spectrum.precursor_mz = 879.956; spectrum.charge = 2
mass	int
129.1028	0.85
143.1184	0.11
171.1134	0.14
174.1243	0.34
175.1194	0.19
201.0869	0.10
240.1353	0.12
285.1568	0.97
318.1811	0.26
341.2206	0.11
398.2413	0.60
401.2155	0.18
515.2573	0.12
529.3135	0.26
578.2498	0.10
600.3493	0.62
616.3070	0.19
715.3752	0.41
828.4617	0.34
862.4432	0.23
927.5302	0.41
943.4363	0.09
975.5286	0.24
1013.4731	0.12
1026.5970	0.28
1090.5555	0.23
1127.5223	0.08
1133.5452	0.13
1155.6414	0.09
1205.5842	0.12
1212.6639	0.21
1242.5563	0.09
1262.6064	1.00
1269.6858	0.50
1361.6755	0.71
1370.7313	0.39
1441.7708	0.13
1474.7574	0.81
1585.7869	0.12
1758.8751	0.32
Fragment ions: [(175.1194, "y1"), (401.2155, "y3"), (515.2573, "y4"), (616.3070, "y5"), (715.3752, "y6"), (862.4432, "y7"), (975.5286, "y8"), (1090.5555, "y9"), (1205.5842, "y10"), (1262.6064, "y11"), (1361.6755, "y12"), (1474.7574, "y13"), (285.1568, "b2"), (398.2413, "b3"), (1585.7869, "y14-NH3"), (129.1028, "a1"), (341.2206, "QLV internal")]
Best candidate: (+57.02)-VQLVGDDLFVTNPER
Match confidence: leaning
Other candidates: none found

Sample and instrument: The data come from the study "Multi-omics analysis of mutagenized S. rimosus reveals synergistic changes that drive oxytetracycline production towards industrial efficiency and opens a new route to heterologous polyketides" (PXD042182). The origin of the sample is Streptomyces rimosus subsp. rimosus. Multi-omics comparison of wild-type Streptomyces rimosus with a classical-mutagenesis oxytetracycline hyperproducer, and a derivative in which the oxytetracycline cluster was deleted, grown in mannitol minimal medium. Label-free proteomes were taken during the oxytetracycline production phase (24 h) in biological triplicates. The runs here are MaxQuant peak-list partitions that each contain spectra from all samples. Sample details: material: cells. The digestion used trypsin. These spectra were measured on Q Exactive HF. The software merged each recognised isotope cluster into one peak at charge 1.